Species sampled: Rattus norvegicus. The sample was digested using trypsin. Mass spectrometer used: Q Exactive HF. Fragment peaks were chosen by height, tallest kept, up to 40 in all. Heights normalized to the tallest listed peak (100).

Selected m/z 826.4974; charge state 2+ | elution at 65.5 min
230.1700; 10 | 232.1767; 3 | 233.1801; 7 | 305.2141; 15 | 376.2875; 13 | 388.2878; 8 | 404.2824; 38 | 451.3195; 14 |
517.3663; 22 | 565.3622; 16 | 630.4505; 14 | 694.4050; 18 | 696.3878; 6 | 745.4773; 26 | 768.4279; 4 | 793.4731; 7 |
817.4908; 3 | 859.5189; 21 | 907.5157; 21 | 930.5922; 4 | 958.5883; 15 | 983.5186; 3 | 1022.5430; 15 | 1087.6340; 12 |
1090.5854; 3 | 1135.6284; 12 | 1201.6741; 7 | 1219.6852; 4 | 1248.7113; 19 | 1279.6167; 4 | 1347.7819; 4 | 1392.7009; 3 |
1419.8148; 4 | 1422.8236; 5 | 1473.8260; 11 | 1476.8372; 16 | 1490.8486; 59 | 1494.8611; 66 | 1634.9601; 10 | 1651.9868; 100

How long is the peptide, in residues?
9 residues in total.

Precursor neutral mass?
1650.980 Da. Working: subtract the proton mass 1.00728 from the m/z, then multiply by 2.

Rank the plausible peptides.
(+304.21)-VLLDNVENK(+304.21) (almost certain)

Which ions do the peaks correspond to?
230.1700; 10 none | 232.1767; 3 none | 233.1801; 7 none | 305.2141; 15 intact tag | 376.2875; 13 a1 | 388.2878; 8 none | 404.2824; 38 b1 | 451.3195; 14 y1 |
517.3663; 22 b2 | 565.3622; 16 y2 | 630.4505; 14 b3 | 694.4050; 18 y3 | 696.3878; 6 none | 745.4773; 26 b4 | 768.4279; 4 none | 793.4731; 7 y4 |
817.4908; 3 prec-H2O++ | 859.5189; 21 b5 | 907.5157; 21 y5 | 930.5922; 4 a6 | 958.5883; 15 b6 | 983.5186; 3 none | 1022.5430; 15 y6 | 1087.6340; 12 b7 |
1090.5854; 3 none | 1135.6284; 12 y7 | 1201.6741; 7 b8 | 1219.6852; 4 none | 1248.7113; 19 y8 | 1279.6167; 4 none | 1347.7819; 4 none | 1392.7009; 3 none |
1419.8148; 4 none | 1422.8236; 5 none | 1473.8260; 11 none | 1476.8372; 16 none | 1490.8486; 59 none | 1494.8611; 66 none | 1634.9601; 10 none | 1651.9868; 100 prec

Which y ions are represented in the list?
y1, y2, y3, y4, y5, y6, y7 and y8.

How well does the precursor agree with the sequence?
Using the theoretical m/z of 826.4974, one obtains an error of 0.0 ppm.

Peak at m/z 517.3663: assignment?
It is b2 at m/z 517.3663: the first 2 residues (VL), charge 1+.